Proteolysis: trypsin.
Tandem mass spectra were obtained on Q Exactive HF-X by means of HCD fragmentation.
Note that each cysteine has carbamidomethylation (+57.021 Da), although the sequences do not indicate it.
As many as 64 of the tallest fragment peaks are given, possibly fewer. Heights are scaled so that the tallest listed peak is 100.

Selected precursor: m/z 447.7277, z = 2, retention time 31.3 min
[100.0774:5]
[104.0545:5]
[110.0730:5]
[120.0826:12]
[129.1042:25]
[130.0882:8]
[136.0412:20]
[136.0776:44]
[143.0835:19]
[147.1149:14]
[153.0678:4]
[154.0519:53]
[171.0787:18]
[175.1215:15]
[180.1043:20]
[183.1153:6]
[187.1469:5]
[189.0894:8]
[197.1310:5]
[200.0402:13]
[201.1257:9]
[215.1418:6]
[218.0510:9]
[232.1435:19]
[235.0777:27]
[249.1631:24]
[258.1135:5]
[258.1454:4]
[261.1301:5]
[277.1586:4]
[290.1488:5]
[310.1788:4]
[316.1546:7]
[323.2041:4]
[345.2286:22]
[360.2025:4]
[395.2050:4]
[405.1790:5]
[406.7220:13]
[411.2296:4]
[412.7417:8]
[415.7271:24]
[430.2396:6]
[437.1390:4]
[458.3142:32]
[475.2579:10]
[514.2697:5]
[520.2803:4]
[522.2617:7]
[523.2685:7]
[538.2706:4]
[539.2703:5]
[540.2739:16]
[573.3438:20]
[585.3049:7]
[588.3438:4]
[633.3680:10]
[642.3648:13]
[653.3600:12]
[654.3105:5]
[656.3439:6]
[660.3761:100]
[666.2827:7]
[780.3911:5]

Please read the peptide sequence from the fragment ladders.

With m/z 447.7277 and charge 2+, the precursor has a neutral mass of 893.441 Da.

y ladder (C-terminus first), start = water + proton (19.018):
y1 175.1215: +156.1037 = R
y2 232.1435: +57.0220 = G
y3 345.2286: +113.0851 = L/I
y4 458.3142: +113.0856 = L/I
y5 573.3438: +115.0296 = D
y6 660.3761: +87.0323 = S
Delta mass, final y ion to intact peptide (MH+): 234.07 = tentatively M(+15.99) + S, order unknown

With a proton (1.007) as the starting point, the b ladder from the N-terminus reads:
b2 235.0777: +234.0704 = tentatively M(+15.99) + S, order unknown
b4 437.1390: +202.0613 = tentatively A + M, or D + S, order unknown

Sequence with mass gaps: <234.0704>SDLLGR. L is written for L/I.

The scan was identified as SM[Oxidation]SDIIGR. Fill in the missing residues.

The gap of 234.0704 is SM[Oxidation], calculated 234.067.
The peptide's calculated mass is 893.428 Da.

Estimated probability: 99%
Assigned peaks: 104.0545 is imm M; 171.0787 is b2-CH4SO; 175.1215 is y1; 232.1435 is y2; 235.0777 is b2; 258.1135 is b3-CH4SO; 316.1546 is int(SDI); 345.2286 is y3; 395.2050 is y7-H2O 2+; 415.7271 is parent-CH4SO 2+; 437.1390 is b4; 458.3142 is y4; 573.3438 is y5; 642.3648 is y6-H2O; 660.3761 is y6